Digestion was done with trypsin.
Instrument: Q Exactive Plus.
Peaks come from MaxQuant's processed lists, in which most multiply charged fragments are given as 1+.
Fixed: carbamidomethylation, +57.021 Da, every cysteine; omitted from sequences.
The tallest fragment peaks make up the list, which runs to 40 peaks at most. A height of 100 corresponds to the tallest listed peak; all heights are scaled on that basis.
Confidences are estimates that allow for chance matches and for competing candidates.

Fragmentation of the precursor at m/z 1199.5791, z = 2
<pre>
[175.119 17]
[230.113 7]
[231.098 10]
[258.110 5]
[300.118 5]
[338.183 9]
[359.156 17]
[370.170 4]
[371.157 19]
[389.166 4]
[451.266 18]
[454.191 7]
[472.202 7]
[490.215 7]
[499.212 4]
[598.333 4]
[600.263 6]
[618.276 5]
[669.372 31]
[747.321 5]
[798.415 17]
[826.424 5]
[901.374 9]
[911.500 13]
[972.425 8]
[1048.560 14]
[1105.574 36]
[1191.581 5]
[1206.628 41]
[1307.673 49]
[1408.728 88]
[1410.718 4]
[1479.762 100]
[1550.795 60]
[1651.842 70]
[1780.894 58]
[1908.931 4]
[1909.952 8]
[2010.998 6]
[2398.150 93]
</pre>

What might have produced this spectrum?
TESATQETAATTTGHLEAFLYR
Estimated confidence: very strong
Next best: none close

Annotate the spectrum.
y1 175.119, internal TQ 230.113, b2 231.098, internal QE 258.110, b3-H2O 300.118, y2 338.183, internal TQE 359.156, b4-H2O 371.157, b4 389.166, y3 451.266, b5-H2O 472.202, b5 490.215, y4 598.333, b6-H2O 600.263, b6 618.276, y5 669.372, b7 747.321, y6 798.415, y15++ 826.424, y7 911.500, b10-H2O 972.425, y8 1048.560, y9 1105.574, y10 1206.628, y11 1307.673, y12 1408.728, y13 1479.762, y14 1550.795, y15 1651.842, y16 1780.894, y17 1908.931, precursor 2398.150